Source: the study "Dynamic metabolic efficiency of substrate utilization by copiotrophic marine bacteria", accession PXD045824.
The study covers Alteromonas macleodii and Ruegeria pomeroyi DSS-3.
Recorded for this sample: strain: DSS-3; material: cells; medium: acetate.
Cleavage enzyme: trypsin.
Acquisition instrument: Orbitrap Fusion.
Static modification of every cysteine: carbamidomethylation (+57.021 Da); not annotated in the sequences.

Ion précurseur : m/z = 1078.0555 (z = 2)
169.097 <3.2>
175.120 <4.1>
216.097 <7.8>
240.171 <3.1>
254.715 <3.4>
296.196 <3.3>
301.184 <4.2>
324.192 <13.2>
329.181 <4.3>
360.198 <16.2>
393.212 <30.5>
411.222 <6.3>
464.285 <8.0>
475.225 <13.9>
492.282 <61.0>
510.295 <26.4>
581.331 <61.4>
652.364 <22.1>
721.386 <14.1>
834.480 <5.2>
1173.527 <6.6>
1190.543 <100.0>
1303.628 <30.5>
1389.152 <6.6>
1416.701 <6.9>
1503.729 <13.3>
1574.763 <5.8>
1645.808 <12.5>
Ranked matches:
- [-17.0265]-QLVSVAASLIPFLENDDANR, probability 0.99
PTMs: cyclisation to pyroglutamate on the N-terminus
Molecular formula: C95H151N25O32
Theoretical neutral mass: 2154.0957 Da
Explained intensity: 93%
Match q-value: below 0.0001
Source protein: DNA-directed RNA polymerase subunit beta (rpoB, Q5LMQ5)
Residues: 679-698
Neutral mass: 2154.096 Da
Order not shown by the fragments: Q1-V3, P11-D16, A18-N19
Fragment annotation:
y1: 175.12
y3: 360.20
y4: 475.23
y10: 1190.54
y11: 1303.63
y12: 1416.70
y13: 1503.73
y14: 1574.76
y15: 1645.81
b3: 324.19
b4: 411.22
b5: 510.30
b6: 581.33
b7: 652.36
y10-17: 1173.53
b4-18: 393.21
b5-18: 492.28
b8-18: 721.39
b9-18: 834.48
a3: 296.20
int SVAA: 329.18